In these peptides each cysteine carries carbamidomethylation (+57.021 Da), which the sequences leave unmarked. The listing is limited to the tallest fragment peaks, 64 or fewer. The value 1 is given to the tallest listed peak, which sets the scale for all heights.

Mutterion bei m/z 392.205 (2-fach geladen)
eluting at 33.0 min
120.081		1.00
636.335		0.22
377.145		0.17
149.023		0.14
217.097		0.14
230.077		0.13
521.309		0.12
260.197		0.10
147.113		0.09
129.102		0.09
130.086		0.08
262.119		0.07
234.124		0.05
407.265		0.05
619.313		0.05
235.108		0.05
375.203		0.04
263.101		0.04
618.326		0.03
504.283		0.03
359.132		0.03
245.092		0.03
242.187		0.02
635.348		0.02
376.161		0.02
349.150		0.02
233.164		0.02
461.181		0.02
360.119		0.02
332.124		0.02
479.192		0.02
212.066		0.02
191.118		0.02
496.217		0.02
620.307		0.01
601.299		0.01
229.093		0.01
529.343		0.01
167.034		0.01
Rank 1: FN[Deamidated]NFLK (0.45); or FN[Deamidated]NFIK (0.45); or FNN[Deamidated]FLK (0.10)
Fragment annotation for the first candidate:
120.081		1.00 = imm F
636.335		0.22 = y(5)
377.145		0.17 = b(3)
149.023		0.14 = ?
217.097		0.14 = ?
230.077		0.13 = internal-N[Deamidated]N
521.309		0.12 = y(4)
260.197		0.10 = y(2)
147.113		0.09 = y(1)
129.102		0.09 = y(1)-H2O
130.086		0.08 = y(1)-NH3
262.119		0.07 = internal-NF
234.124		0.05 = internal-NF-CO
407.265		0.05 = y(3)
619.313		0.05 = y(5)-NH3
235.108		0.05 = a(2)
375.203		0.04 = internal-NFL
263.101		0.04 = b(2)
618.326		0.03 = ?
504.283		0.03 = y(4)-NH3
359.132		0.03 = b(3)-H2O
245.092		0.03 = b(2)-H2O
242.187		0.02 = y(2)-H2O
635.348		0.02 = ?
376.161		0.02 = ?
349.150		0.02 = a(3)
233.164		0.02 = ?
461.181		0.02 = ?
360.119		0.02 = b(3)-NH3
332.124		0.02 = ?
479.192		0.02 = ?
212.066		0.02 = ?
191.118		0.02 = ?
496.217		0.02 = ?
620.307		0.01 = ?
601.299		0.01 = ?
229.093		0.01 = ?
529.343		0.01 = ?
167.034		0.01 = ?

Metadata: Sampled organism(s): Homo sapiens. Digestion was done with trypsin. Fragmented by HCD.